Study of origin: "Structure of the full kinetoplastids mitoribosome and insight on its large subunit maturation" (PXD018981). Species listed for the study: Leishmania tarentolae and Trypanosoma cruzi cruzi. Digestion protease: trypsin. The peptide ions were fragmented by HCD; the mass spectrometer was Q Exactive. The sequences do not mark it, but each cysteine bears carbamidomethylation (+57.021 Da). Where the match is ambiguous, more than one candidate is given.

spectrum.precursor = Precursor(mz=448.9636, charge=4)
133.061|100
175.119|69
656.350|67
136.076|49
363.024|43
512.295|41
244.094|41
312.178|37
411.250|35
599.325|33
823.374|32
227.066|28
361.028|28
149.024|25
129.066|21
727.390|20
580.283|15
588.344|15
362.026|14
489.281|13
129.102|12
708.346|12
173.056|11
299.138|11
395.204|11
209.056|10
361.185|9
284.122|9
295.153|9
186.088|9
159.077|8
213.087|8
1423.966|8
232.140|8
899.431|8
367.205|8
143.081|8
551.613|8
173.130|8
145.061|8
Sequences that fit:
#1 DQGSLHGGAAGDAGSTVHR, 99%
Formula: C71H113N27O28
Monoisotopic mass: 1791.8248 Da
Explained intensity: 54%
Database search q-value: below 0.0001
Neutral mass: 1791.825 Da
Fragment assignments:
| m/z | ion |
|---|---|
| 175.119 | y1 |
| 312.178 | y2 |
| 411.250 | y3 |
| 512.295 | y4 |
| 599.325 | y5 |
| 656.350 | y6 |
| 727.390 | y7 |
| 899.431 | y9 |
| 244.094 | b2 |
| 823.374 | b9 |
| 295.153 | y2-NH3 |
| 227.066 | b2-NH3 |
| 129.066 | int. GA |
| 143.081 | int. AA |
| 145.061 | int. GS |
| 173.056 | int. GD |
| 186.088 | int. QG |
| 395.204 | int. GSLH |